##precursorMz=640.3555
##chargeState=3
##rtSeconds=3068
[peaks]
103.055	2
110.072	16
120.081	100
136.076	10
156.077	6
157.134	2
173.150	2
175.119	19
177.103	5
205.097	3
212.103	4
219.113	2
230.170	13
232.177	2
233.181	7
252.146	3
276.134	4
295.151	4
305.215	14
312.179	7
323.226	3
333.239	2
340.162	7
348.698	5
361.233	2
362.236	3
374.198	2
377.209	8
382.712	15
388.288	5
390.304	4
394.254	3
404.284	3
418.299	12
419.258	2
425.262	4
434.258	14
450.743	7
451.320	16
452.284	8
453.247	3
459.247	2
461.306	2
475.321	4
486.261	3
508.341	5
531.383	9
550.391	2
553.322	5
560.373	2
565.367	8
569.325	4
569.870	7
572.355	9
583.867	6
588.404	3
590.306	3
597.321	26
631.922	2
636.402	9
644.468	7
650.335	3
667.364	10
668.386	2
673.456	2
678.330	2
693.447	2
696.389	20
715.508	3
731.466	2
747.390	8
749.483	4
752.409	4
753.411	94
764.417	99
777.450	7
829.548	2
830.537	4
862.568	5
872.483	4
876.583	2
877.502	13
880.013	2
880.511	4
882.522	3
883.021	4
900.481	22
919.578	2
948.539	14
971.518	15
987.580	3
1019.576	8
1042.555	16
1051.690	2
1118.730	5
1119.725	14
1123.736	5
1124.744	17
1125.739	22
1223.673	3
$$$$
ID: [TMTpro]-EYVGFAALPNQLHR 99%
Modified residues: a TMTpro tag on the N-terminus | Elemental formula: C82[13C]7H136N22[15N]2O23 | Monoisotopic mass: 1918.0386 Da | From protein: Septin-1 (SEPTIN1, Q8WYJ6) | Species: Homo sapiens | Precursor neutral mass: 1918.045 Da
Fragment matches: 120.081 Imm-F, 764.417 y6, 753.411 b4, 597.321 b2, 900.481 b5, 696.389 b3, 175.119 y1, 1042.555 b7, 110.072 Imm-H, 382.712 y6 2+, 971.518 b6, 948.539 y8, 434.258 b1, 305.215 tag ion, 877.502 y7, 667.364 y5, 136.076 Imm-Y, 1019.576 y9, 747.390 y6-NH3, 340.162 internal-PNQ, 312.179 y2, 177.103 internal-GF-CO, 553.322 y4, 872.483 a5, 212.103 internal-PN, 425.262 y3, 276.134 internal-GFA, 295.151 y2-NH3, 569.325 a2, 590.306 internal-PNQLH, 453.247 internal-LPNQ, 205.097 internal-GF, 650.335 y5-NH3, 1223.673 y11, 374.198 y6-NH3 2+, 219.113 internal-FA

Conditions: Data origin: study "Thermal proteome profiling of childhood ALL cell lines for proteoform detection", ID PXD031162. The sample is from Homo sapiens. Sample conditions: material: cells; health: childhood B cell precursor acute lymphoblastic leukemia; extract: soluble protein after heat treatment; fraction: 55. Digested with trypsin. The fragmentation method was HCD, and the measurements were made on Q Exactive HF.